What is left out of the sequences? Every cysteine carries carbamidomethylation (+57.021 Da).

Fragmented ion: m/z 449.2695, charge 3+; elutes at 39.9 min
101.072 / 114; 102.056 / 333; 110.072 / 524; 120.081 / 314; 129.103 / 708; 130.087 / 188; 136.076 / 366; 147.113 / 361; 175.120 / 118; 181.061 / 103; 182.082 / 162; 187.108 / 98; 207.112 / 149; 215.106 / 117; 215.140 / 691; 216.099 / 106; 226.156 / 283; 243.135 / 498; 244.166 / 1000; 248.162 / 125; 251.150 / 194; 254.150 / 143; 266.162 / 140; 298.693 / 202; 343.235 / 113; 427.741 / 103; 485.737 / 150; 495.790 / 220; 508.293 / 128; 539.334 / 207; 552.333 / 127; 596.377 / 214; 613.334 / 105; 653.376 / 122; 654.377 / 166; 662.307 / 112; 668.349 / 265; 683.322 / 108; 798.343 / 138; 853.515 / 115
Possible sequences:
* ILEHLPVSNVKP - likely
Assigned peaks: immonium E at 102.056, immonium H at 110.072, y2-H2O at 226.156, y2 at 244.166, y3 at 343.235, y9++ at 495.790, y8 at 853.515

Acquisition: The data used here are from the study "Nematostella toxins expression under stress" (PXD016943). Organism of origin: Nematostella vectensis. The sample: material: whole polyps (3 females pooled); strain: North Carolina population; treatment: control (20 °C, normal conditions). Peptides were produced with trypsin as the protease. How were the spectra acquired? On Q Exactive, using HCD.